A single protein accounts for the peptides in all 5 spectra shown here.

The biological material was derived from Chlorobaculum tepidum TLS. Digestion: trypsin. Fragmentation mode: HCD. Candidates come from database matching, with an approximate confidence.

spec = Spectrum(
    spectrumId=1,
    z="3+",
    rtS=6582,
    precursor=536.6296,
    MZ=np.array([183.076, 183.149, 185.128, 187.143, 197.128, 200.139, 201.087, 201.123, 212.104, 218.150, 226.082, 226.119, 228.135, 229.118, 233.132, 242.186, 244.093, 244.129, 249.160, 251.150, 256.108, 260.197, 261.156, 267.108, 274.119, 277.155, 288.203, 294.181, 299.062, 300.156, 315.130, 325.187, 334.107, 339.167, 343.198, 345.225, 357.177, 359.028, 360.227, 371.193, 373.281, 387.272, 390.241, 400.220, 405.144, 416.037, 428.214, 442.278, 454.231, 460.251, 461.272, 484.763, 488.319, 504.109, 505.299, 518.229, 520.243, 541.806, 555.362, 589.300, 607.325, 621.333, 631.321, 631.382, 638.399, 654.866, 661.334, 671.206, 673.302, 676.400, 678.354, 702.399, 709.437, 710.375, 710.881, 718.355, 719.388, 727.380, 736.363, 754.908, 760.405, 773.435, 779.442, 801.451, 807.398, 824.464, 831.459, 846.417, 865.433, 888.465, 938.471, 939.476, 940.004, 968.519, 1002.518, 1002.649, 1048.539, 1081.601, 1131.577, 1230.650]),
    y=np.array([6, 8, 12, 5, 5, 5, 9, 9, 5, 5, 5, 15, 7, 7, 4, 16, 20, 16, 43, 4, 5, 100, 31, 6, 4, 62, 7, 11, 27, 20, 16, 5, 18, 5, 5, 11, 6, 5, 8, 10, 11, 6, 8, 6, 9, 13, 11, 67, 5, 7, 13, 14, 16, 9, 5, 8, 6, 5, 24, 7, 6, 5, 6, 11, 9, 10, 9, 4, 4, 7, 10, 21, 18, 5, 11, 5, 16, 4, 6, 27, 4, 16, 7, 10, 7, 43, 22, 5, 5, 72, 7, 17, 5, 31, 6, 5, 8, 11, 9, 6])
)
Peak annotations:
244.129,y2-NH3
261.156,y2
300.156,b3
315.130,internal AEN
339.167,internal ENL-H2O
343.198,y3-NH3
357.177,internal ENL
360.227,y3
428.214,internal AENL
461.272,y4
484.763,y9++
631.382,y6
654.866,y12++
710.881,y13-NH3++
719.388,y13++
754.908,y14++
760.405,b7-NH3
831.459,y8
888.465,b8-H2O
968.519,y9
1081.601,y10
1230.650,b12-H2O
Leading candidate: VAENLLHEAGITVNK
Estimated probability: 0.99
Also possible: none
Likely interfering peptide: AIDAM[Oxidation]IPIGR (2+), giving b2 185.128, y3 345.225, b4 371.193, y4 442.278, b5 518.229, y5 555.362, y6 702.399, y7 773.435

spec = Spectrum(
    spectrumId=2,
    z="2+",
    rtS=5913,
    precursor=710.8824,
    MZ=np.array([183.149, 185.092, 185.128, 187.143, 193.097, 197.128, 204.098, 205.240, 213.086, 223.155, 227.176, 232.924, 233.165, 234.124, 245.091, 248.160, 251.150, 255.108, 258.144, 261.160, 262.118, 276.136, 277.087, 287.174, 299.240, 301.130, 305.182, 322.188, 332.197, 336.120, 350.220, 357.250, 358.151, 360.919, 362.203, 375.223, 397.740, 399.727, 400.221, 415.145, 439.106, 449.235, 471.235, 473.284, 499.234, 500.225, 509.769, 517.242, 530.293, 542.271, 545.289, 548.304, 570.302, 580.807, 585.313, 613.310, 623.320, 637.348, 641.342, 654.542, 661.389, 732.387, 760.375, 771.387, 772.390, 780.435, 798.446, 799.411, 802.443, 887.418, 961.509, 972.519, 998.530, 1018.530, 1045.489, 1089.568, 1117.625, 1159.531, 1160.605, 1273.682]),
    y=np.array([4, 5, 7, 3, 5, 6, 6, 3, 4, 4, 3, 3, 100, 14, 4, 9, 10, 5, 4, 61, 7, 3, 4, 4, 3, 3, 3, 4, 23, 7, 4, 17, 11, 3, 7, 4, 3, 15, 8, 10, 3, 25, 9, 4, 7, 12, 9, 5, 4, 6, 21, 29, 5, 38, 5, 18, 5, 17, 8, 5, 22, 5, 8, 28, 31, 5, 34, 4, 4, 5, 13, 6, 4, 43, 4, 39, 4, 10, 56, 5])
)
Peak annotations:
185.128,internal LA
223.155,internal HI-CO
233.165,a2
248.160,y2
251.150,internal HI
261.160,b2
287.174,y3-H2O
301.130,internal YH
305.182,y3
332.197,b3
350.220,internal HIV
358.151,internal GYH
362.203,y4
399.727,y8++
449.235,y5
471.235,internal GYHI
509.769,y10++
545.289,y11++
548.304,y6
580.807,y12++
623.320,b6
637.348,y13++
661.389,y7
732.387,a7
760.375,b7
780.435,y8-H2O
798.446,y8
961.509,y9
1018.530,y10
1089.568,y11
1160.605,y12
1273.682,y13
Leading candidate: FLAAGYHIVSGGTK
Estimated probability: 0.99
Also possible: none

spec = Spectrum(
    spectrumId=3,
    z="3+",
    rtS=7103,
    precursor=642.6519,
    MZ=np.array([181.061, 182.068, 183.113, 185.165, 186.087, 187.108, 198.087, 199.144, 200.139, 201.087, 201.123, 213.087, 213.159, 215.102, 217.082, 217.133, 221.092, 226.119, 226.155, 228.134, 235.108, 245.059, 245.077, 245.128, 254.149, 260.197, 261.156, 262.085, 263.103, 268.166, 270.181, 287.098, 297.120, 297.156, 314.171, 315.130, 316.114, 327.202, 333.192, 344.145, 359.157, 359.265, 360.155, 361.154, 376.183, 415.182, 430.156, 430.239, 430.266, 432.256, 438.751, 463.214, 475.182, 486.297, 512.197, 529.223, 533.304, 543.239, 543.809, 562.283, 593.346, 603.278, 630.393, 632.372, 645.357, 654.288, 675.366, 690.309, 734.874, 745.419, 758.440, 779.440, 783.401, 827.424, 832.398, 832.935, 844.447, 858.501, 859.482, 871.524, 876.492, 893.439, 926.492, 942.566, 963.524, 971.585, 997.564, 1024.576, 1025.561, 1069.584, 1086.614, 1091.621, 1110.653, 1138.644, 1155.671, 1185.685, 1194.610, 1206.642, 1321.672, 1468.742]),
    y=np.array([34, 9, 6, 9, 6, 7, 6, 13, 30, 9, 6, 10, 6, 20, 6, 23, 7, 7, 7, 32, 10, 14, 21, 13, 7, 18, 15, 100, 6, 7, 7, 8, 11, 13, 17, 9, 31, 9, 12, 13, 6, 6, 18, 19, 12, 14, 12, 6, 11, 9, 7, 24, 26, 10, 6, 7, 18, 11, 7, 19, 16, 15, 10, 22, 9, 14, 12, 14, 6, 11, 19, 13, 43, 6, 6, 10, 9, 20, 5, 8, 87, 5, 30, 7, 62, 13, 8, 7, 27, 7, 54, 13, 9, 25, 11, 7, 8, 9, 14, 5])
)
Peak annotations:
198.087,b2-CH4SO
245.059,b2-NH3
262.085,b2
297.156,b3-CH4SO
359.157,internal DDK
360.155,internal PFD
361.154,b3
430.239,y8-NH3++
432.256,y4
438.751,y8++
475.182,internal PFDD
533.304,y5
603.278,internal PFDDK
632.372,y6
690.309,internal PFDDKS
734.874,y13++
779.440,y7
783.401,y14++
832.935,y15++
876.492,y8
963.524,y9
1091.621,y10
1206.642,y11
1321.672,y12
1468.742,y13
Leading candidate: NM[Oxidation]VPFDDKSPFVTSGIR
Estimated probability: 0.99
Also possible: none

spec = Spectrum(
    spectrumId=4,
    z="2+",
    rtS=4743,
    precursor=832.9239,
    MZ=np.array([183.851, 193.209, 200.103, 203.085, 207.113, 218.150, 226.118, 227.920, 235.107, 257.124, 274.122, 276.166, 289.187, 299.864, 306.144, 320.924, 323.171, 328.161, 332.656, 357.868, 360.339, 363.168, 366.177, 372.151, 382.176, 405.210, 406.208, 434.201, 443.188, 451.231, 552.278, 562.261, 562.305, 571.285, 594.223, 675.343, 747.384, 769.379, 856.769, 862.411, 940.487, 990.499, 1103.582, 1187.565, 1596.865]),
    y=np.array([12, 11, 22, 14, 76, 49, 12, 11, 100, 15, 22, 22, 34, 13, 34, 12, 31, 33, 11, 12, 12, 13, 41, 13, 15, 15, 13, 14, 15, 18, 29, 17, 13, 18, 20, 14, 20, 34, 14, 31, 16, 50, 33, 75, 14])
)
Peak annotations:
200.103,internal AQ
203.085,internal AM
207.113,a2
218.150,y2
235.107,b2
257.124,internal QQ
274.122,internal AAM
289.187,y3
306.144,b3
328.161,internal AQQ
363.168,internal YAQ
372.151,internal DNAA
406.208,a4
434.201,b4
451.231,b8-NH3++
552.278,b10++
562.261,b5
562.305,y6
675.343,b6
747.384,y8
862.411,y9
990.499,y10
1103.582,y11
Leading candidate: AYAQQIKDNAAAMAAK
Estimated probability: 0.99
Also possible: none

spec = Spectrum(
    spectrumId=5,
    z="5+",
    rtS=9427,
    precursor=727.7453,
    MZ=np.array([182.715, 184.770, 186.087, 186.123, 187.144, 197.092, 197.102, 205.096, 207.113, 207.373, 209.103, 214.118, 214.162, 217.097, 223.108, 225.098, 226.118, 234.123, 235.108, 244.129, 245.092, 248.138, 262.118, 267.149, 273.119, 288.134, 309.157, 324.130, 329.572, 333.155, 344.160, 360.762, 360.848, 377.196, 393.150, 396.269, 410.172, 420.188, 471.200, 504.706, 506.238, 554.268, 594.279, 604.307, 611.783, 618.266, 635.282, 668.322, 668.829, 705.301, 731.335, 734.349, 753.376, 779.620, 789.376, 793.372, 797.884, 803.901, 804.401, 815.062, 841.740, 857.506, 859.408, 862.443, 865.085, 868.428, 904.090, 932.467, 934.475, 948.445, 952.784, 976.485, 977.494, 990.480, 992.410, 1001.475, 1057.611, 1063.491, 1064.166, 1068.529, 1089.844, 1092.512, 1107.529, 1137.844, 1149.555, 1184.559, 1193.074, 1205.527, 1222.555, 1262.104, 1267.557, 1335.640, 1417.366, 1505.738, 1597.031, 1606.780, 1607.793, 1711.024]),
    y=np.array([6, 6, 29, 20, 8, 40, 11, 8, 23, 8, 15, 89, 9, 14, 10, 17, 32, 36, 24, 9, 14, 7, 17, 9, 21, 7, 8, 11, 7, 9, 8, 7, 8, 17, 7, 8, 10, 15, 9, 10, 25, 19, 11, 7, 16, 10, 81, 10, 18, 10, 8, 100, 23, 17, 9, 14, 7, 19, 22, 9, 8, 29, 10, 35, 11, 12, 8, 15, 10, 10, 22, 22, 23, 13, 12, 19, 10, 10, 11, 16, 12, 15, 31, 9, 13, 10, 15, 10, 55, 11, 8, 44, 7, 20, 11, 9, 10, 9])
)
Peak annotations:
186.087,internal GQ
186.123,a2
197.092,b2-NH3
197.102,internal HS-CO
207.113,internal FS-CO
209.103,internal AH
214.118,b2
217.097,internal FS-H2O
225.098,internal HS
234.123,internal NF-CO
235.108,internal FS
244.129,internal DK
262.118,internal NF
273.119,internal SGQ
324.130,internal DAH
333.155,internal GQF
344.160,b3-NH3
377.196,y3
410.172,internal FFD
420.188,internal FSGQ
471.200,internal FDAH
506.238,y4
554.268,y9++
611.783,y10++
635.282,y5
668.322,y11++
734.349,y6
753.376,y13++
803.901,y14++
804.401,y14++ isotope
859.408,y15-H2O++
862.443,y7
865.085,y23+++
868.428,y15++
932.467,y16++
976.485,y8
977.494,y8 isotope
1001.475,y26+++
1107.529,y9
1149.555,y20++
1184.559,y21-NH3++
1193.074,y21++
1205.527,y10-NH3
1222.555,y10
1335.640,y11
1505.738,y13
1606.780,y14
1607.793,y14 isotope
Leading candidate: VNFSGQFFDAHSYGVDKETGIIDMNKVEEMAR
Estimated probability: 0.99
Also possible: none

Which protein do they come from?
Serine hydroxymethyltransferase (glyA, Q8KC36).

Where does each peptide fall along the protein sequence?
VNFSGQFFDAHSYGVDKETGIIDMNKVEEMAR (131-162), AYAQQIKDNAAAMAAK (301-316), FLAAGYHIVSGGTK (317-330), VAENLLHEAGITVNK (347-361), NMVPFDDKSPFVTSGIR (362-378).

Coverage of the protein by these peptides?
94 out of 440 residues (21%).